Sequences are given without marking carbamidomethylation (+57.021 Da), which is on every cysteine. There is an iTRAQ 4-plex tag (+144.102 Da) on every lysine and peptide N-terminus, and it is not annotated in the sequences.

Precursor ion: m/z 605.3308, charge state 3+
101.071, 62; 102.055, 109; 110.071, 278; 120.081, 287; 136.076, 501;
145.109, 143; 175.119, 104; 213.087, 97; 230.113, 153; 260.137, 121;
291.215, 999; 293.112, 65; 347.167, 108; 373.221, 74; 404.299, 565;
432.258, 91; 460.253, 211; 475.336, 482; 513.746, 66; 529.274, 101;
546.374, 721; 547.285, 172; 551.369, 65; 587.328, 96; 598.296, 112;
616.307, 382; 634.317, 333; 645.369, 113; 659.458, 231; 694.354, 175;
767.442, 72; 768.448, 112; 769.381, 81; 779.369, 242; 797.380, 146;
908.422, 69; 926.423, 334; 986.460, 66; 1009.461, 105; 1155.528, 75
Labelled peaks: 291.215: y1 | 404.299: y2 | 475.336: y3 | 546.374: y4 | 659.458: y5 | 260.137: b1 | 347.167: b2 | 460.253: b3 | 547.285: b4 | 634.317: b5 | 797.380: b6 | 926.423: b7 | 1155.528: b9 | 529.274: b4-H2O | 616.307: b5-H2O | 779.369: b6-H2O | 1009.461: b8-H2O | 432.258: a3 | 769.381: a6 | 230.113: int TQ | 293.112: int YE | 101.071: immonium Q | 102.055: immonium E | 136.076: immonium Y | 145.109: tag ion
Leading candidate: DSISSYETQIAALK (0.99)
Formula: C74[13C]6H132N18[15N]2O27
Intensity explained: 79%
Backbone bonds with an ion: 12 of 13
Organism: Mus musculus
Order taken from the database: T8-Q9

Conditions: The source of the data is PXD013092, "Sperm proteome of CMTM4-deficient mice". The sample is from Mus musculus. Sample conditions: material: sperm; itraq mix: Cmtm4 knockout and wild type. Protein digestion was performed with trypsin. Analysis was carried out on Q Exactive.